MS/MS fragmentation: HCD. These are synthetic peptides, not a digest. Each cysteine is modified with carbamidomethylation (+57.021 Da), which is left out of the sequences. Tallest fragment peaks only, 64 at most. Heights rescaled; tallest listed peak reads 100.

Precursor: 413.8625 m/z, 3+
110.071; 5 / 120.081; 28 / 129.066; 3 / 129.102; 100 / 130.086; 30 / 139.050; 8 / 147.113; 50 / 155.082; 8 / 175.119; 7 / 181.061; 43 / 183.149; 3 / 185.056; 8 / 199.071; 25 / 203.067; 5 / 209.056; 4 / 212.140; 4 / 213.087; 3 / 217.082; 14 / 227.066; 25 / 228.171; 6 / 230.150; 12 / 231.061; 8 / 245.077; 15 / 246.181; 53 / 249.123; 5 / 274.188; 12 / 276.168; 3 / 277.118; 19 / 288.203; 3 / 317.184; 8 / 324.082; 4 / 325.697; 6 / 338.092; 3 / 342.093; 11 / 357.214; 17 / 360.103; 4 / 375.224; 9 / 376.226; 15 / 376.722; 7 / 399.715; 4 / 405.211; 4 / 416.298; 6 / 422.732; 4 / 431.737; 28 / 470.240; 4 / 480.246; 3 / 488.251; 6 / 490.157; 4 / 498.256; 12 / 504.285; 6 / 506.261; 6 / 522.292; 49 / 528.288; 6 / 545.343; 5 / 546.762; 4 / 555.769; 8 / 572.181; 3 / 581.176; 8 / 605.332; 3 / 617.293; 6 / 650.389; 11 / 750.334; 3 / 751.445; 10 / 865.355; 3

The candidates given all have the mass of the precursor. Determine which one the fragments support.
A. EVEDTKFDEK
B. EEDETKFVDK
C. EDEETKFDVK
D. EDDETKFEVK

D: EDDETKFEVK.

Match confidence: very strong, 99%
Explained peaks:
  120.081 imm. F
  129.102 y1-H2O+
  130.086 y1-NH3+
  147.113 y1+
  203.067 internal-DD-CO
  212.140 internal-TK-H2O
  217.082 a2+
  227.066 b2-H2O+
  228.171 y2-H2O+
  230.150 internal-TK
  231.061 internal-DD
  245.077 b2+
  246.181 y2+
  249.123 internal-FE-CO
  277.118 internal-FE
  317.184 y5-NH3++
  325.697 y5++
  342.093 b3-H2O+
  357.214 y3-H2O+
  360.103 b3+
  375.224 y3+
  405.211 internal-KFE
  431.737 y7-H2O++
  498.256 y8++
  504.285 y4-H2O+
  506.261 internal-ETKF
  522.292 y4+
  546.762 y9-H2O++
  555.769 y9++
  572.181 b5-H2O+
  650.389 y5+
  865.355 b7+